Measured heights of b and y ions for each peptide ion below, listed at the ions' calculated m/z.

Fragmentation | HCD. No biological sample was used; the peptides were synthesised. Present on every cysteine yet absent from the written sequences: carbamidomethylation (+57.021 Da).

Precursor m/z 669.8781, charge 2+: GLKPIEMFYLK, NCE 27
147.113;4 [y1],
171.113;2 [b2],
299.208;4 [b3],
396.261;1 [b4],
423.260;3 [y3],
520.778;5 [y8(2+)],
570.329;2 [y4],
584.825;25 [y9(2+)],
638.387;1 [b6],
701.369;4 [y5],
830.412;4 [y6],
916.496;2 [b8],
943.496;4 [y7],
1040.548;100 [y8],
1079.559;3 [b9],
1168.643;3 [y9],
1192.643;2 [b10]

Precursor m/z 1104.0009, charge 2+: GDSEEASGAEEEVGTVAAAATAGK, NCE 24
147.113;3 [y1],
204.134;19 [y2],
260.088;3 [b3],
275.171;20 [y3],
376.219;38 [y4],
389.130;5 [b4],
447.256;38 [y5],
518.173;12 [b5],
518.293;40 [y6],
589.210;28 [b6],
589.330;31 [y7],
660.367;55 [y8],
676.242;25 [b7],
733.263;10 [b8],
759.436;16 [y9],
804.301;29 [b9],
809.900;1 [y18(2+)],
845.418;6 [y19(2+)],
860.484;17 [y10],
909.939;7 [y20(2+)],
917.505;100 [y11],
933.343;19 [b10],
974.461;2 [y21(2+)],
1016.573;40 [y12],
1017.977;4 [y22(2+)],
1062.386;14 [b11],
1145.616;34 [y13],
1191.428;18 [b12],
1274.659;35 [y14],
1290.497;25 [b13],
1347.518;4 [b14],
1403.701;41 [y15],
1448.566;4 [b15],
1474.738;16 [y16],
1531.760;39 [y17],
1547.634;5 [b16],
1618.792;33 [y18],
1689.829;12 [y19],
1760.746;3 [b19],
1818.872;2 [y20],
1831.783;3 [b20],
1932.830;2 [b21]

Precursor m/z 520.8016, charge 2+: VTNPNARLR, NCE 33
175.119;60 [y1],
201.123;36 [b2],
288.203;7 [y2],
315.166;7 [b3],
363.722;80 [y6(2+)],
420.744;90 [y7(2+)],
471.267;100 [y8(2+)],
515.341;5 [y4],
629.384;8 [y5],
726.437;70 [y6],
753.400;25 [b7],
840.480;28 [y7],
866.484;15 [b8],
941.528;10 [y8]

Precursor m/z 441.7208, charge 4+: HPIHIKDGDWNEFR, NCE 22
175.119;14 [y1],
226.119;3 [y3(2+)],
235.119;7 [b2],
243.135;10 [b4(2+)],
283.140;11 [y4(2+)],
299.677;1 [b5(2+)],
322.187;74 [y2],
338.510;21 [b9(3+)],
348.203;4 [b3],
363.724;1 [b6(2+)],
376.180;6 [y5(2+)],
400.537;46 [b10(3+)],
427.207;7 [y10(3+)],
438.551;47 [b11(3+)],
449.748;11 [b8(2+)],
451.230;100 [y3],
472.893;3 [y11(3+)],
481.565;12 [b12(3+)],
485.262;12 [b4],
507.262;53 [b9(2+)],
542.939;8 [y13(3+)],
565.273;54 [y4],
598.346;4 [b5],
600.301;38 [b10(2+)],
640.307;4 [y10(2+)],
657.323;15 [b11(2+)],
751.352;3 [y5]

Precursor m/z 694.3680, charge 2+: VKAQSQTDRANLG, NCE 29
189.123;3 [y2],
228.171;34 [b2],
299.208;11 [b3],
427.266;5 [b4],
507.770;4 [b9(2+)],
514.298;3 [b5],
530.305;14 [y5],
543.289;5 [b10(2+)],
580.786;2 [y11(2+)],
600.310;33 [b11(2+)],
642.357;4 [b6],
644.834;53 [y12(2+)],
645.331;30 [y6],
656.852;35 [b12(2+)],
743.405;1 [b7],
746.379;14 [y7],
858.432;7 [b8],
874.438;12 [y8],
961.470;47 [y9],
1014.533;3 [b9],
1085.570;4 [b10],
1089.528;28 [y10],
1160.565;100 [y11],
1199.613;2 [b11]

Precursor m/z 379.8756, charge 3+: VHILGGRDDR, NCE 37
175.119;98 [y1],
237.135;63 [b2],
290.146;100 [y2],
309.651;3 [y5(2+)],
338.162;17 [y6(2+)],
350.219;6 [b3],
394.704;80 [y7(2+)],
405.173;13 [y3],
451.246;71 [y8(2+)],
519.776;3 [y9(2+)],
675.317;3 [y6],
788.401;3 [y7]

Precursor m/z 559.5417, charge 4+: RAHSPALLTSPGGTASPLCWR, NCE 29
175.119;5 [y1],
226.622;2 [b4(2+)],
261.118;1 [y3(2+)],
275.148;2 [b5(2+)],
310.667;28 [b6(2+)],
361.198;4 [y2],
365.204;6 [b3],
366.187;62 [y5(2+)],
367.209;37 [b7(2+)],
396.888;2 [b12(3+)],
409.703;15 [y6(2+)],
423.751;27 [b8(2+)],
449.577;4 [b14(3+)],
452.236;13 [b4],
474.275;13 [b9(2+)],
517.791;10 [b10(2+)],
521.229;19 [y3],
524.256;1 [y9(2+)],
594.828;5 [b12(2+)],
601.293;13 [y11(2+)],
620.326;15 [b6],
623.339;13 [b13(2+)],
634.313;16 [y4],
644.809;3 [y12(2+)],
673.862;16 [b14(2+)],
709.381;9 [b15(2+)],
731.366;100 [y5],
733.410;30 [b7],
752.897;3 [b16(2+)],
818.398;51 [y6],
846.494;12 [b8],
889.435;16 [y7],
892.462;1 [y17(2+)],
947.542;7 [b9],
1034.574;15 [b10],
1047.504;2 [y9],
1104.526;3 [y10],
1201.578;1 [y11]

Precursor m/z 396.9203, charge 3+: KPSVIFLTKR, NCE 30
157.097;11 [b3(2+)],
175.119;33 [y1],
202.634;7 [y3(2+)],
226.155;12 [b2],
259.176;12 [y4(2+)],
303.214;18 [y2],
332.711;9 [y5(2+)],
389.253;13 [y6(2+)],
404.262;100 [y3],
412.255;38 [b4],
438.787;7 [y7(2+)],
482.303;19 [y8(2+)],
517.346;75 [y4],
525.340;40 [b5],
530.829;65 [y9(2+)],
664.414;98 [y5],
672.408;32 [b6],
777.498;48 [y6],
876.567;20 [y7],
963.599;32 [y8]

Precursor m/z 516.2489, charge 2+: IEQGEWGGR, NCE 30
175.119;5 [y1],
232.140;5 [y2],
238.124;2 [y4(2+)],
243.134;42 [b2],
289.162;33 [y3],
371.193;6 [b3],
395.186;7 [y7(2+)],
459.707;2 [y8(2+)],
475.241;40 [y4],
604.284;10 [y5],
661.305;82 [y6],
789.364;100 [y7],
918.406;40 [y8]

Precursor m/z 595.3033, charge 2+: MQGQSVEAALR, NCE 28
175.119;7 [y1],
260.106;71 [b2],
288.203;5 [y2],
317.128;13 [b3],
359.240;8 [y3],
430.277;14 [y4],
445.186;8 [b4],
529.783;13 [y10(2+)],
532.218;2 [b5],
559.320;29 [y5],
631.287;1 [b6],
658.388;15 [y6],
745.420;42 [y7],
873.479;10 [y8],
930.500;100 [y9],
1058.559;5 [y10]

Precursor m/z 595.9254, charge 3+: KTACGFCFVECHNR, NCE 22
175.119;5 [y1],
230.150;5 [b2],
289.162;14 [y2],
293.629;11 [y4(2+)],
358.151;11 [y5(2+)],
407.685;11 [y6(2+)],
413.173;5 [b7(2+)],
426.221;14 [y3],
481.219;5 [y7(2+)],
486.707;8 [b8(2+)],
536.241;3 [b9(2+)],
561.234;5 [y8(2+)],
586.251;35 [y4],
600.762;3 [b10(2+)],
663.279;11 [y10(2+)],
665.308;11 [b6],
715.294;59 [y5],
743.295;16 [y11(2+)],
749.307;8 [b12(2+)],
778.813;41 [y12(2+)],
806.329;5 [b13(2+)],
814.362;16 [y6],
825.338;14 [b7],
829.337;100 [y13(2+)],
961.431;8 [y7],
972.407;22 [b8],
1071.475;8 [b9],
1200.518;5 [b10]

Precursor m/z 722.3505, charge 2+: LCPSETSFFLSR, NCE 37
175.119;8 [y1],
262.151;4 [y2],
274.122;17 [b2],
375.235;4 [y3],
522.303;7 [y4],
585.793;5 [y10(2+)],
669.372;8 [y5],
756.404;15 [y6],
857.452;25 [y7],
986.494;18 [y8],
1073.526;38 [y9],
1170.579;100 [y10]

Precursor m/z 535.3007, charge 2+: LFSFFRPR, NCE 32
175.119;42 [y1],
261.160;51 [b2],
272.172;38 [y2],
288.174;6 [y4(2+)],
348.192;14 [b3],
361.708;12 [y5(2+)],
405.224;48 [y6(2+)],
428.273;6 [y3],
478.759;91 [y7(2+)],
575.341;16 [y4],
722.410;22 [y5],
798.430;21 [b6],
809.442;100 [y6],
895.482;12 [b7],
956.510;23 [y7]

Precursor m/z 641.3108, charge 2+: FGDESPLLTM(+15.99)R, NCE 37
175.119;32 [y1],
205.097;55 [b2],
320.124;100 [b3],
322.154;10 [y2],
373.715;22 [y6(2+)],
423.202;38 [y3],
449.167;8 [b4],
536.199;5 [b5],
536.286;32 [y4],
649.370;15 [y5],
746.423;65 [y6],
833.455;22 [y7],
962.498;5 [y8],
1077.525;5 [y9],
1134.546;5 [y10]